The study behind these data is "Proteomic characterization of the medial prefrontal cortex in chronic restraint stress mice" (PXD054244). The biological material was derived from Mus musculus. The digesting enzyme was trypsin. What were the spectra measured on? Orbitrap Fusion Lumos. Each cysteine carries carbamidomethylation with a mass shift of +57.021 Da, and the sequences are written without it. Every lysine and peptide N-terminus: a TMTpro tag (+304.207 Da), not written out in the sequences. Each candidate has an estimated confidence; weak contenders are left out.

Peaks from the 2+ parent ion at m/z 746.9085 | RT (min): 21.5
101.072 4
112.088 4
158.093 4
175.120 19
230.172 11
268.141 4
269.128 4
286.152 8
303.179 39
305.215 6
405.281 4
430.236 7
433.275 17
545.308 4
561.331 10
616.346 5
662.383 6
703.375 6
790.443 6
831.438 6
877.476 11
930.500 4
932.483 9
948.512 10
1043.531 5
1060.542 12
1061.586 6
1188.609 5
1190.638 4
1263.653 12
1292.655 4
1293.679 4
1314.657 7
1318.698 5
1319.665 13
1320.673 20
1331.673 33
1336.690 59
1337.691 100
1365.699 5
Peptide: QQTQSALEQR (99%)
Elemental formula: C55[13C]7H106N18[15N]2O22
Calculated mass: 1491.7966 Da
Precursor mass error: +3.9 ppm
Backbone bonds with an ion: 9 of 9
Organism: Mus musculus
Precursor neutral mass: 1491.802 Da
Order not shown by the fragments: none
Annotation: 303.179 = y2, 175.120 = y1, 433.275 = b1, 1060.542 = y9, 877.476 = b5, 561.331 = b2, 948.512 = b6, 932.483 = y8, 286.152 = y2-NH3, 1061.586 = b7, 305.215 = intact tag, 831.438 = y7, 790.443 = b4, 703.375 = y6, 662.383 = b3, 616.346 = y5, 1318.698 = b9, 405.281 = a1, 1190.638 = b8, 158.093 = y1-NH3, 930.500 = b6-H2O, 545.308 = y4, 112.088 = imm R-NH3, 101.072 = imm Q